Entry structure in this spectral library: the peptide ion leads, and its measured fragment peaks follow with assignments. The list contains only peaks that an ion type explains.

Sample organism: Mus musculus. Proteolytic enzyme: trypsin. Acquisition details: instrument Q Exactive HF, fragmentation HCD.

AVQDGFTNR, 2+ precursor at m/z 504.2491
143.118 100 a2+
171.113 27 b2+
175.119 18 y1+
272.135 6 y2-NH3+
289.163 11 y2+
390.210 36 y3+
410.191 47 y7-H2O++
537.277 10 y4+
594.300 80 y5+
709.328 74 y6+
819.374 8 y7-H2O+
820.360 30 y7-NH3+
837.387 79 y7+
ID confidence: near certain, 99%